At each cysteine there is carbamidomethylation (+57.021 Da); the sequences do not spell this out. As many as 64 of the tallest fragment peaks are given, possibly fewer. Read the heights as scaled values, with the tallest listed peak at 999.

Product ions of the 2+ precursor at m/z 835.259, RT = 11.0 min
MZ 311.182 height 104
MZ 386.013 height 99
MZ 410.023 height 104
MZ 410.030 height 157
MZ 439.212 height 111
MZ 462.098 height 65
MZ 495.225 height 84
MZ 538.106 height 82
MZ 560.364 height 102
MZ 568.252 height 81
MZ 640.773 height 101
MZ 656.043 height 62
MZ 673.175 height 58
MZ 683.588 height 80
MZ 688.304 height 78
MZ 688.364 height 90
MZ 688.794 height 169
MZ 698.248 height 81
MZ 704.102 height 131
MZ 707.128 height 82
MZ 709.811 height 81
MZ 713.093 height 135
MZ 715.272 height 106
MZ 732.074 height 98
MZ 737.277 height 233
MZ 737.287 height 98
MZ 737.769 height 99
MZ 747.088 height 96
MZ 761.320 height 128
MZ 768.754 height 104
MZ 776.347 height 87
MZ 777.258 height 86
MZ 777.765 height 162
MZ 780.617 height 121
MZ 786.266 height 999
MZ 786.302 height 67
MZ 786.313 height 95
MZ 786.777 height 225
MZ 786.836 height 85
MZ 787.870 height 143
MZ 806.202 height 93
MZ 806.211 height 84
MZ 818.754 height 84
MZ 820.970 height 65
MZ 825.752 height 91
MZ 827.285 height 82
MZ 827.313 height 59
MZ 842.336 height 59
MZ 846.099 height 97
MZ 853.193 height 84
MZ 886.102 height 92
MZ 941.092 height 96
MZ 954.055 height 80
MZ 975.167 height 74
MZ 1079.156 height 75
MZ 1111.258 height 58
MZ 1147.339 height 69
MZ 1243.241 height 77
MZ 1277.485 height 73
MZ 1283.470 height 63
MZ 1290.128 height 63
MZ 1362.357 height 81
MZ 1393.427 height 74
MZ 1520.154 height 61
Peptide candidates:
* ARES[Phospho]S[Phospho]DS[Phospho]EEEYK | very low, 20%
* ARES[Phospho]S[Phospho]DSEEEY[Phospho]K | very low, 10%
The site of the modification is ambiguous.
Fragment assignments (best match): 786.266 prec-H3PO4++, 439.212 y3+, 806.211 b6+, 568.252 y4+, 673.175 b5-H2O+

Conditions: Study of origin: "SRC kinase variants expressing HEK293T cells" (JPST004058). Material from Homo sapiens was analysed. Protease for the digest: trypsin.